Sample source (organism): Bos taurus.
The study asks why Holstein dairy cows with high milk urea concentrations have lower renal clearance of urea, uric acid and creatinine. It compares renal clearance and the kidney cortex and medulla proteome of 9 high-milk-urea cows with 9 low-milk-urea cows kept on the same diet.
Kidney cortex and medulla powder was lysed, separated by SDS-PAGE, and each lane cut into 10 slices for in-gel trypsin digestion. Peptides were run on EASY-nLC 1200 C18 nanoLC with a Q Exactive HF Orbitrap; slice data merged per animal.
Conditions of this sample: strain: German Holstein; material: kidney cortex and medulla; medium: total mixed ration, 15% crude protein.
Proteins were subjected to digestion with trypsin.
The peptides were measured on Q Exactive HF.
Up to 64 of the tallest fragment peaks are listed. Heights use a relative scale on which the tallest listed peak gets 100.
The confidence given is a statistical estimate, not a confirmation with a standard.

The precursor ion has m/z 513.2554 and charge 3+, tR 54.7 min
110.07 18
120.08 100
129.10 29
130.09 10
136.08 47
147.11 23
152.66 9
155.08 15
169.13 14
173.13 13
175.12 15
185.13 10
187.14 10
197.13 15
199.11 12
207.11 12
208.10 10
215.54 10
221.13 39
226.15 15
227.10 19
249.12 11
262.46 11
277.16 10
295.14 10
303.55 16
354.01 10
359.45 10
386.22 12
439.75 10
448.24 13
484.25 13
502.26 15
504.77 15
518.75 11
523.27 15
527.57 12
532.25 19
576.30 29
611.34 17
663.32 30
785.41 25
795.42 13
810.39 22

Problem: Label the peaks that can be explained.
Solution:
imm F: 120.08
y1-18: 129.10
y1-17: 130.09
y1: 147.11
a2: 221.13
b2: 249.12
y4: 448.24
b5-18: 484.25
b5: 502.26
y10^2+: 518.75
y6: 576.30
y7: 663.32
y8: 810.39

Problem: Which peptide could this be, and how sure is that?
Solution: TFGPVPEFSGATAEK
Estimated confidence: firm

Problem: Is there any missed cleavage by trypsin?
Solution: No.